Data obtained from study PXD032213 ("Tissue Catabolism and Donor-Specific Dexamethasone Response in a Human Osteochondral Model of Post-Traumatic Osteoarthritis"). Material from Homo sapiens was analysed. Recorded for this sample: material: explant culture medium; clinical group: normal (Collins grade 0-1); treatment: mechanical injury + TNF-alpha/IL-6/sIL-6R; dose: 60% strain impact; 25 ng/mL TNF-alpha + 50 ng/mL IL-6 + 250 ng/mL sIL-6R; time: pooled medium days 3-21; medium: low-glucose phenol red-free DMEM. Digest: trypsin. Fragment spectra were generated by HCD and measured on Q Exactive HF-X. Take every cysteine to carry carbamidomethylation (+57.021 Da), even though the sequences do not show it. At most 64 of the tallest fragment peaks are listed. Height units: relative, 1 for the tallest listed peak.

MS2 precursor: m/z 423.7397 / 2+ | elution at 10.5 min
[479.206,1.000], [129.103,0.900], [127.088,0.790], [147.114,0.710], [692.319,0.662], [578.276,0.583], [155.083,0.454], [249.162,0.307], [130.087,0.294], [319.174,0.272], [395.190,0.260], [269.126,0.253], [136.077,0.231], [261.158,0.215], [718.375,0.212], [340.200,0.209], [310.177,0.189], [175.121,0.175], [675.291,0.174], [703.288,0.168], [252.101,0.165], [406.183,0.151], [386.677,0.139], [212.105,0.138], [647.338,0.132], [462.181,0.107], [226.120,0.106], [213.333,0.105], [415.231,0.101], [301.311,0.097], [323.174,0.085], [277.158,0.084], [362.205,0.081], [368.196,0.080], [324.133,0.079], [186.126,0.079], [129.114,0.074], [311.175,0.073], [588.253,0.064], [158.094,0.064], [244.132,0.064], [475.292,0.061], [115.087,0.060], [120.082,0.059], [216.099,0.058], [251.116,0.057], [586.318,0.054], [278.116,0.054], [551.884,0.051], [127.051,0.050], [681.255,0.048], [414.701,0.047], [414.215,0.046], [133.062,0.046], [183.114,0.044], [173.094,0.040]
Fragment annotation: 129.103 -> y1-H2O, 147.114 -> y1, 130.087 -> y1-NH3, 261.158 -> y2, 718.375 -> y7, 647.338 -> y6, 415.231 -> parent-NH3++, 362.205 -> y3, 244.132 -> y2-NH3, 475.292 -> y4, 586.318 -> b6, 183.114 -> b2-NH3
Peptide: KAGDITNK (almost certain)
Modifications: none
Theoretical neutral mass: 845.4607 Da
Precursor error: +4.9 ppm
Intensity explained: 26%
Bond coverage: 6 of 7
Protein: Integrin-binding sialoprotein (IBSP, P21815)
Species: Homo sapiens
Residues whose order the peaks leave open: G3-D4